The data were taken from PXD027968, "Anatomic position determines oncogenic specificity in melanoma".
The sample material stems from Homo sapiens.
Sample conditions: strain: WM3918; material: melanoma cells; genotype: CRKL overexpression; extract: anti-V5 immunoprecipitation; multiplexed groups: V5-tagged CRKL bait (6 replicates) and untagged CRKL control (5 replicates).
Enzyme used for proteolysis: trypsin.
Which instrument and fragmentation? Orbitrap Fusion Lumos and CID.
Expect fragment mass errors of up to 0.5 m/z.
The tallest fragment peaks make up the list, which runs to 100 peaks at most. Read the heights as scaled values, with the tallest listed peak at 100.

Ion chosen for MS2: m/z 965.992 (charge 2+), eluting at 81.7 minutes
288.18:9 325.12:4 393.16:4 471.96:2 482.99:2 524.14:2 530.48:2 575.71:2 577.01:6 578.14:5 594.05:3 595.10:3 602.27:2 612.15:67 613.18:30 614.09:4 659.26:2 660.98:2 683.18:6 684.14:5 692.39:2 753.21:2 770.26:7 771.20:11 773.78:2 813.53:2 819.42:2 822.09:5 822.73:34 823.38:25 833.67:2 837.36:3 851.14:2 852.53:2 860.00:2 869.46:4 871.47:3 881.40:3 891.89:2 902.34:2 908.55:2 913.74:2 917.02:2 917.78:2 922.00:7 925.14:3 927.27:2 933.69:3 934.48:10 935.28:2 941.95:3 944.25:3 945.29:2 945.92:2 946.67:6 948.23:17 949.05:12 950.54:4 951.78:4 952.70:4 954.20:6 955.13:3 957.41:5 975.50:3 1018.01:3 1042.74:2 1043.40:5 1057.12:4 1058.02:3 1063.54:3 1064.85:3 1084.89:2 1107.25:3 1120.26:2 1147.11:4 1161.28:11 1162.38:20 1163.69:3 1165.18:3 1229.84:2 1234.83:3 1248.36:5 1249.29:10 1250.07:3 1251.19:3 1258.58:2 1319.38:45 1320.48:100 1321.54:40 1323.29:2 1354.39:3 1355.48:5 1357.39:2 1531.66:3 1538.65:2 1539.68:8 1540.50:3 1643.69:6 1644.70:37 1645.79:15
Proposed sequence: [TMT6plex]-YPSPPM[Oxidation]GSVSAPNLPTA
How sure: near certain
Modified residues: a TMT 6/10/11-plex tag on the N-terminus and oxidation on M6
Elemental formula: C83[13C]4H136N19[15N]O27S
Theoretical neutral mass: 1929.9709 Da
Explained intensity: 29%
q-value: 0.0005
From protein: Crk-like protein (CRKL, P46109)
Identified fragments: y3 = 288.18, y6 = 612.15, y7 = 683.18, y8 = 770.26, y14 = 1354.39, y16 = 1538.65, b1 = 393.16, b3 = 577.01, b5 = 771.20, b7 = 975.50, b9 = 1161.28, b10 = 1248.36, b11 = 1319.38, b14 = 1643.69, y6-NH3 = 595.10, b2-H2O = 471.96, y6 isotope = 613.18